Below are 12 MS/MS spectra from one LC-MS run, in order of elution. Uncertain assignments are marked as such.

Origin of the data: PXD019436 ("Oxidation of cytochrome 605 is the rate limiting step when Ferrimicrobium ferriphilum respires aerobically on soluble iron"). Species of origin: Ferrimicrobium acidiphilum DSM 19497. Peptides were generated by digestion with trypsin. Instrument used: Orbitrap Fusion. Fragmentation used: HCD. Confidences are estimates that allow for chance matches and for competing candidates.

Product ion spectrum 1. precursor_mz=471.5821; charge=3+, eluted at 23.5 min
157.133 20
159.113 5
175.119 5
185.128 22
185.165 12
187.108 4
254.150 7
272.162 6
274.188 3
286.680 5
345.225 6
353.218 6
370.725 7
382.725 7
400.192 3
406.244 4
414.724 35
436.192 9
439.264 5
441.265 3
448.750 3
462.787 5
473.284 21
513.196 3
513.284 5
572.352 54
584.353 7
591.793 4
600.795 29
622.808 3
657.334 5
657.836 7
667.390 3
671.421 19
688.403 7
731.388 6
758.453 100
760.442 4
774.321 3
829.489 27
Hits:
1. VIGSC(cam)HAGLTQ(deam)LR, tentative, 60%
Neutral mass: 1411.724 Da
Interpreted peaks: y1 (175.119), a2 (185.165), y8²⁺ (448.750), y11-H2O²⁺ (591.793), y11²⁺ (600.795), y12²⁺ (657.334), y12²⁺ 13C (657.836), y6 (688.403)

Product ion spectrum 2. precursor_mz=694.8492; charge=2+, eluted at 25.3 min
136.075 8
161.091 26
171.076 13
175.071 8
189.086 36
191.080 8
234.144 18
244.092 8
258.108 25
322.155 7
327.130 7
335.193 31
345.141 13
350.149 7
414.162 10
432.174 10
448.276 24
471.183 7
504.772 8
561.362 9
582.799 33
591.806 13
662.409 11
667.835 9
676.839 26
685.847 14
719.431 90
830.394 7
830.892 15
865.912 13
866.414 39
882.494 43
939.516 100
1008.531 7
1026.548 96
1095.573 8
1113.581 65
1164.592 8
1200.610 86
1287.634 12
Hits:
1. TSSSSGYGTILTSK, confident, 99%
Molecular formula: C58H97N15O24 | Precursor error: +0.5 ppm | Explained intensity: 79% | Protein: Lipoprotein with Yx(FWY)xxD motif (FEAC_16380, A0A0D8FTF1) | Neutral mass: 1387.684 Da
Interpreted peaks: imm. Y (136.075), a2 (161.091), b2-H2O (171.076), int SS (175.071), b2 (189.086), y2 (234.144), b3-H2O (258.108), y3 (335.193), b4-H2O (345.141), b5-H2O (432.174), y4 (448.276), y10-H2O²⁺ (504.772), y5 (561.362), y12-H2O²⁺ (591.806), y6 (662.409), parent-H2O²⁺ (685.847), y7 (719.431), y8 (882.494), y9 (939.516), y10-H2O (1008.531), y10 (1026.548), y11-H2O (1095.573), y11 (1113.581), y12 (1200.610), y13 (1287.634)

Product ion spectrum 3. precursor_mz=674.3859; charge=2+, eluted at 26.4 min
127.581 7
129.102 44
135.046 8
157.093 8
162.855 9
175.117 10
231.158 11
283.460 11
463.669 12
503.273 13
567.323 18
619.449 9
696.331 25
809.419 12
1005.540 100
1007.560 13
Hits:
1. LTKPVLGQ(deam)FTSR, fairly confident, 85%
Molecular formula: C61H102N16O18 | Precursor error: +1.1 ppm | Explained intensity: 57% | Protein: Large ribosomal subunit protein uL3 (rplC, A0A0D8FYR0) | Neutral mass: 1346.757 Da
Interpreted peaks: y1 (175.117), y9²⁺ (503.273), y10²⁺ (567.323), y6 (696.331), y7 (809.419), y9 (1005.540)

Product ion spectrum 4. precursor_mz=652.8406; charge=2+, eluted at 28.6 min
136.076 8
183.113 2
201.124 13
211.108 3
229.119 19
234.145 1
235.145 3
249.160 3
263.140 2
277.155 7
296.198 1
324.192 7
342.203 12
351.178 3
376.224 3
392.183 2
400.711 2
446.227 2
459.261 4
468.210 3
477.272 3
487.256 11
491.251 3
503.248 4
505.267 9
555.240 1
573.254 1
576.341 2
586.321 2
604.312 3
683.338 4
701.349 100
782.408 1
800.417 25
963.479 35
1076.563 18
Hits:
1. EVIYVPTGPDSK, confident, 99%
Molecular formula: C59H93N13O20 | Precursor error: +0.5 ppm | Explained intensity: 94% | Protein: L-2,4-diaminobutyrate decarboxylase (ddc, A0A0D8FQK6) | Neutral mass: 1303.667 Da
Interpreted peaks: imm. Y (136.076), a2 (201.124), b2-H2O (211.108), b2 (229.119), y2 (234.145), int YV-CO (235.145), int IY-CO (249.160), int YV (263.140), int IY (277.155), b3-H2O (324.192), b3 (342.203), y7²⁺ (351.178), int VIY (376.224), y8²⁺ (400.711), y4 (446.227), int PTGPD (468.210), a4 (477.272), b4-H2O (487.256), y5 (503.248), b4 (505.267), int PTGPDS (555.240), b5-H2O (586.321), y7-H2O (683.338), y7 (701.349), y8-H2O (782.408), y8 (800.417), y9 (963.479), y10 (1076.563)

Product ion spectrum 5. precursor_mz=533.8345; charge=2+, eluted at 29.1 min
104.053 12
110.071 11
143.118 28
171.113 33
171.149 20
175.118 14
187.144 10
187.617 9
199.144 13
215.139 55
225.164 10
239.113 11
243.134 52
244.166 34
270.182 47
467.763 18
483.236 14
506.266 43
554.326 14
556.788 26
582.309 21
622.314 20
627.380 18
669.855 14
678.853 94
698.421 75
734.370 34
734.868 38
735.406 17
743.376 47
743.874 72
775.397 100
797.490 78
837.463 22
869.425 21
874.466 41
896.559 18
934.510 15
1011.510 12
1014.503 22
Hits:
1. GLVVANGVIPK, confident, 99%
Molecular formula: C49H87N13O13 | Precursor error: -0.2 ppm | Explained intensity: 28% | Protein: NMT1/THI5 like protein (FEAC_16880, A0A0D8FTJ8) | Neutral mass: 1065.654 Da
Interpreted peaks: a2 (143.118), b2 (171.113), y2 (244.166), b3 (270.182), b6 (554.326), y6 (627.380), y7 (698.421), y8 (797.490), y9 (896.559)

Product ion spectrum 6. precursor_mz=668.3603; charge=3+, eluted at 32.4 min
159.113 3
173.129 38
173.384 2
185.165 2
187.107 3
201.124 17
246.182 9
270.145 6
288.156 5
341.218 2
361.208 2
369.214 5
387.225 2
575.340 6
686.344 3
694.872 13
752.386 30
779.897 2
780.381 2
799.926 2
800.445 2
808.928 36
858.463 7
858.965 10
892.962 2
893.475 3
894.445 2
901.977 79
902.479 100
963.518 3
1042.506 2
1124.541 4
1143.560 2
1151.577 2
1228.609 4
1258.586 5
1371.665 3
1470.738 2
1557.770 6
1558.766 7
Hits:
1. TVSVIN(deam)GATDRVVDTIDVK, fairly confident, 90%
Molecular formula: C85H147N23O32 | Precursor error: +0.4 ppm | Explained intensity: 86% | Protein: YncE family protein (FEAC_11740, A0A0D8FUT1) | Neutral mass: 2002.059 Da
Interpreted peaks: int VS-CO (159.113), a2 (173.129), int VS (187.107), b2 (201.124), y2 (246.182), b3-H2O (270.145), b3 (288.156), y3 (361.208), b4-H2O (369.214), b4 (387.225), y5 (575.340), y13²⁺ (694.872), y14²⁺ (752.386), y15-H2O²⁺ (799.926), y15²⁺ (808.928), y16²⁺ (858.463), y16²⁺ 13C (858.965), y17²⁺ (901.977), y17²⁺ 13C (902.479)

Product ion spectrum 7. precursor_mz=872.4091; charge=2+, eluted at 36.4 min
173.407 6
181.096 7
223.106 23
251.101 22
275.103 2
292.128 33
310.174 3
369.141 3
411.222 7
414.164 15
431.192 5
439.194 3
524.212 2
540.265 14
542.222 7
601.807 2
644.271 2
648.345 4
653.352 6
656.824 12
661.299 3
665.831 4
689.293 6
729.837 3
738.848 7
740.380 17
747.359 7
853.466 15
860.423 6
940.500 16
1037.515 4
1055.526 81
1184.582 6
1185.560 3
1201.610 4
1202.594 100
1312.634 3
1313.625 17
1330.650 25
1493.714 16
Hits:
1. SYYQFN(deam)SLSIETYK, confident, 99%
Molecular formula: C81H114N16O27 | Precursor error: -0.2 ppm | Explained intensity: 92% | Protein: Uncharacterized protein (FEAC_18960, A0A0D8FVY4) | Neutral mass: 1742.804 Da
Interpreted peaks: a2 (223.106), b2 (251.101), int YQ (292.128), y2 (310.174), y3 (411.222), b3 (414.164), int YQF (439.194), b4-H2O (524.212), y4 (540.265), b4 (542.222), y10²⁺ (601.807), y5 (653.352), y11-H2O²⁺ (656.824), a5 (661.299), y11²⁺ (665.831), b5 (689.293), y12-NH3²⁺ (738.848), y6 (740.380), y12²⁺ (747.359), y7 (853.466), y8 (940.500), y9-H2O (1037.515), y9 (1055.526), y10-H2O (1184.582), y10-NH3 (1185.560), y10 (1202.594), y11-H2O (1312.634), y11-NH3 (1313.625), y11 (1330.650), y12 (1493.714)

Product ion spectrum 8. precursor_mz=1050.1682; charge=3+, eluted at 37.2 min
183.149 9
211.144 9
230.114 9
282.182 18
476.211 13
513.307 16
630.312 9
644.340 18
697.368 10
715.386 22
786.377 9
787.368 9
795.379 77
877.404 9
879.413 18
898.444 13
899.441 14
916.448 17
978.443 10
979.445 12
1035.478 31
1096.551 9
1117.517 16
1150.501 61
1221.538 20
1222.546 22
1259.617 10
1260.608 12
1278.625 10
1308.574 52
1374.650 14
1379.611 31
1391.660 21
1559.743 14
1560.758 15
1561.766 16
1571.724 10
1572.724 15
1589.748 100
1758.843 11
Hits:
1. TGAVLAMASNPTYNPAPLASAN(deam)GTTEQ(deam)NAWK, tentative, 45%
2. TGAVLAMASNPTYNPAPLASAN(deam)GTTEQN(deam)AWK, tentative, 45%
Protein: Penicillin-binding protein A (pbpA, A0A0D8FUB7) | Neutral mass: 3147.483 Da
Interpreted peaks (top candidate): int PL-CO (183.149), int PL (211.144), b3 (230.114), int APL (282.182), int NPTY (476.211), b6 (513.307), b7 (644.340), b8-H2O (697.368), b8 (715.386), y15-H2O²⁺ (786.377), y15²⁺ (795.379), y7 (877.404), y17²⁺ (879.413), b10-H2O (898.444), b10-NH3 (899.441), b10 (916.448), y8 (978.443), y8 13C (979.445), y9 (1035.478), b12-H2O (1096.551), y10 (1150.501), y11 (1221.538), y11 13C (1222.546), b13-H2O (1259.617), b13-NH3 (1260.608), y12 (1308.574), b14-NH3 (1374.650), y13 (1379.611), b14 (1391.660), b16 (1559.743), b16 13C (1560.758), b16 13C2 (1561.766), y15-H2O (1571.724), y15-NH3 (1572.724), y15 (1589.748)

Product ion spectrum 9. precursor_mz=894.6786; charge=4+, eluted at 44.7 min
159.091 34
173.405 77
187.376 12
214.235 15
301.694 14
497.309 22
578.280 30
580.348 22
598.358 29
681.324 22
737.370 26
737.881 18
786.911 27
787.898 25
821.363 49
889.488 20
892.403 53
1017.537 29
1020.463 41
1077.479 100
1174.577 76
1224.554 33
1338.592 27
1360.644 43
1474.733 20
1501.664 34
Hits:
1. IVGGVATPSGN(deam)GYWLVSSTGAVYNFGGAANEGDTASK, fairly confident, 90%
Molecular formula: C157H235N41O55 | Precursor error: +0.0 ppm | Explained intensity: 66% | Protein: SCP domain-containing protein (FEAC_26540, A0A0D8FR53) | Neutral mass: 3574.685 Da
Interpreted peaks: imm. W (159.091), b6 (497.309), y6 (578.280), b7-H2O (580.348), b7 (598.358), y8 (821.363), y9 (892.403), y11 (1020.463), y12 (1077.479), b13 (1174.577), y13 (1224.554), y14 (1338.592), b14 (1360.644), y15 (1501.664)

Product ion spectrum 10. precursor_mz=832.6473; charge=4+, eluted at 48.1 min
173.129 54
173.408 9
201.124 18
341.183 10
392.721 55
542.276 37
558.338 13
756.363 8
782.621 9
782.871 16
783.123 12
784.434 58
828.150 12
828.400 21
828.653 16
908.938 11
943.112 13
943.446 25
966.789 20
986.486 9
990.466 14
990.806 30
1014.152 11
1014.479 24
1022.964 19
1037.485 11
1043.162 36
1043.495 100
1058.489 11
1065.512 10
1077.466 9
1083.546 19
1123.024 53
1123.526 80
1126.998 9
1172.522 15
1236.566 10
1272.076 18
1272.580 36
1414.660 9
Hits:
1. SLSAAATAIAAFVGFTEVAPTDDPSDPEGTKPR + a calcium ion in place of two protons (+37.947 Da) (site open), tentative, 40%
Neutral mass: 3326.560 Da
Interpreted peaks: a2 (173.129), b2 (201.124), b4-H2O (341.183), y7²⁺ (392.721), y10²⁺ (542.276), y5 (558.338), y14²⁺ (756.363), y31⁴⁺ (782.621), y15-H2O²⁺ (782.871), y7 (784.434), parent-H2O⁴⁺ (828.150), parent-NH3⁴⁺ (828.400), parent-NH3⁴⁺ 13C (828.653), y27³⁺ (943.112), y27³⁺ 13C (943.446), y28³⁺ (966.789), y9 (986.486), y29³⁺ (990.466), y29³⁺ 13C (990.806), y30³⁺ (1014.152), y30³⁺ 13C (1014.479), y31³⁺ (1043.162), y31³⁺ 13C (1043.495), y20²⁺ (1077.466), y10 (1083.546), y21²⁺ (1126.998), y13 (1414.660)

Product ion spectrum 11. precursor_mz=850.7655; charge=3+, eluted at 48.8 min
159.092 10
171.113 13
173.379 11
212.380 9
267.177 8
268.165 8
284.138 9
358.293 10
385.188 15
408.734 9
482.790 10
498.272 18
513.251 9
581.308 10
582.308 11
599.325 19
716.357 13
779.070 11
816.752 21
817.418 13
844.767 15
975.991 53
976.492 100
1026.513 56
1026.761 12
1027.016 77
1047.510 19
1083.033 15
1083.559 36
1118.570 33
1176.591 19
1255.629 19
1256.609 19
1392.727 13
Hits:
1. TPWLTPDIADAIHASFEANPNLR selected as M+1, fairly confident, 90%
Molecular formula: C115H173N31O35 | Explained intensity: 73% | Protein: Coproporphyrin III ferrochelatase (hemH, A0A0D8FWQ5) | Neutral mass: 2549.275 Da (M+1 peak)
Interpreted peaks: imm. W (159.092), a2 (171.113), int PW (284.138), b3 (385.188), b4 (498.272), b5-H2O (581.308), b5-H2O 13C (582.308), b5 (599.325), b13²⁺ (716.357), y22³⁺ (816.752), parent-NH3³⁺ (844.767), y18²⁺ (975.991), y18²⁺ 13C (976.492), y19²⁺ (1026.513), y19²⁺ 13C (1027.016), y9 (1047.510), y20²⁺ (1083.033), y10 (1118.570), y11 (1255.629)

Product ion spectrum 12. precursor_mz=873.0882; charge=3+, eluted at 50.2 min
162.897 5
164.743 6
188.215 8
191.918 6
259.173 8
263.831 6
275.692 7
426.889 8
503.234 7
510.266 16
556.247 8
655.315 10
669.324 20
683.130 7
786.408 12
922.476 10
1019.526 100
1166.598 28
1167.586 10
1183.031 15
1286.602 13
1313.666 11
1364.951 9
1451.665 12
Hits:
1. GGAMSVIAVAGN(deam)GSMFFPGPIVYMDK, fairly confident, 90%
Molecular formula: C118H181N27O34S3 | Precursor error: +0.1 ppm | Explained intensity: 63% | Protein: Fructose-1,6-bisphosphatase (glpX, A0A0D8FX58) | Neutral mass: 2616.243 Da
Interpreted peaks: b6 (503.234), y9²⁺ (510.266), y4 (556.247), y5 (655.315), y8 (922.476), y9 (1019.526), y10 (1166.598), b15-H2O (1286.602), y11 (1313.666), b16 (1451.665)